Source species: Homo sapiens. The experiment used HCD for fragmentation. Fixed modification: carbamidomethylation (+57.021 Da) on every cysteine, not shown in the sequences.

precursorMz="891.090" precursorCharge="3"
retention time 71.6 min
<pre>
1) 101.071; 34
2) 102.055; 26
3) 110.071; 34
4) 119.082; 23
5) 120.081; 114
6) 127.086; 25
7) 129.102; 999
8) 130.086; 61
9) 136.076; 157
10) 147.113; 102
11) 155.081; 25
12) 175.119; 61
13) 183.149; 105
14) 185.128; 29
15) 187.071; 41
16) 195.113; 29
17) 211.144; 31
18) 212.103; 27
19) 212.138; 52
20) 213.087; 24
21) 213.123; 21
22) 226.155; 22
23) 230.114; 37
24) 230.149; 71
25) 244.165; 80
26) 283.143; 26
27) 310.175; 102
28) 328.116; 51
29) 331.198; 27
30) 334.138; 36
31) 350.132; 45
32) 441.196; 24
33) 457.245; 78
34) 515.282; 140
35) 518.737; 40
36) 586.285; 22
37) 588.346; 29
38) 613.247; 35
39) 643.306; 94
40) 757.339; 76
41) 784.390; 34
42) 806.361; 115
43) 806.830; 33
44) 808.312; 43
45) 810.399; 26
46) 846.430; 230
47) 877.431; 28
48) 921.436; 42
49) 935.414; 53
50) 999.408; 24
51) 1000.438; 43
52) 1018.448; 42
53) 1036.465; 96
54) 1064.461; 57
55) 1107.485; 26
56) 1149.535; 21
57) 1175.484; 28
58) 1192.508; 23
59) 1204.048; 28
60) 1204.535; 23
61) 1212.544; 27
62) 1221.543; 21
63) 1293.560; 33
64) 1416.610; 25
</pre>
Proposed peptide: [Acetyl]-KPIWTRNPDDITQEEYGEFYK, probable
Formula: C122H175N29O39
Intensity explained: 54%
Bond coverage: 10 of 20
Protein match: Heat shock protein HSP 90-beta (HSP90AB1, P08238)
Residues: 286-306
Precursor neutral mass: 2670.248 Da
Residues whose order the peaks leave open: K1-I11
Fragment assignments:
ion	m/z
y1-H2O+	129.102
Y immonium	136.076
y6+	806.361
F immonium	120.081
y1+	147.113
y2+	310.175
y5+	643.306
y3+	457.245
y1-NH3+	130.086
y8+	1064.461
y7+	935.414
PDD internal	328.116
EYG internal	350.132
GEF internal	334.138
Q immonium	101.071
y10+	1293.560
y9-NH3+	1175.484
E immonium	102.055
PDDI internal	441.196
y9+	1192.508
y4+	586.285